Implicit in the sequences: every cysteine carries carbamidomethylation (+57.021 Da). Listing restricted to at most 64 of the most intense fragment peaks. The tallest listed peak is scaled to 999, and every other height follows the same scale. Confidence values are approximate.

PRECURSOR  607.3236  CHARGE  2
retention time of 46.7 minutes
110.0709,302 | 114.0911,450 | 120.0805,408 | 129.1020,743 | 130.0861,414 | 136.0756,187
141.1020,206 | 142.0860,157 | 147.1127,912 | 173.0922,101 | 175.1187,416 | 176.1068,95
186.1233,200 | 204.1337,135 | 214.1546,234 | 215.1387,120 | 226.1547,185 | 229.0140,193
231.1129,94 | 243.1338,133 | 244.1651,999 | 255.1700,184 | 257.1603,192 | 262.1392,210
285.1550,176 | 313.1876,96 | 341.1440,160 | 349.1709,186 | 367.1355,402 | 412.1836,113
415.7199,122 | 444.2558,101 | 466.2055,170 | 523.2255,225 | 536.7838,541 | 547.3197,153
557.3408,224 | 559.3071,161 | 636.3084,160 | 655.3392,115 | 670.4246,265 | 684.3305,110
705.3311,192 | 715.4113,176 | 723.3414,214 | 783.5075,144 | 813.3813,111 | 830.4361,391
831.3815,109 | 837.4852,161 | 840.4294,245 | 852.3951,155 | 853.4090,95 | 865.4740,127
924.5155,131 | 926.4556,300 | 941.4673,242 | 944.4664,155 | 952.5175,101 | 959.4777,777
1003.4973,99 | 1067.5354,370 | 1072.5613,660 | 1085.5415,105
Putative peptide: [Acetyl]-VLEDRPLSDK
Match confidence: very strong
Elemental formula: C52H88N14O19
Matched intensity: 45%
From protein: Integrin beta-3 (ITGB3, P05106)
Location: 89-98
Taxon: Homo sapiens
Stretches of unproven order: P6-L7
Assignments:
  114.0911 a1
  129.1020 y1-H2O
  130.0861 y1-NH3
  142.0860 b1
  147.1127 y1
  255.1700 b2
  262.1392 y2
  349.1709 y3
  415.7199 y7^2+
  536.7838 y9^2+
  559.3071 y5
  655.3392 b5
  715.4113 y6
  830.4361 y7
  837.4852 a7
  865.4740 b7
  941.4673 y8-H2O
  959.4777 y8
  1067.5354 b9
  1072.5613 y9

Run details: Sampled organism(s): Homo sapiens. Conditions of this sample: clinical group: histologically normal; time: adult; material: platelets; extract: SDS-PAGE gel protein fractionation; method: gel fractionation, LTQ Orbitrap Elite; fraction: 12. Digested with trypsin. Tandem mass spectra were obtained by HCD.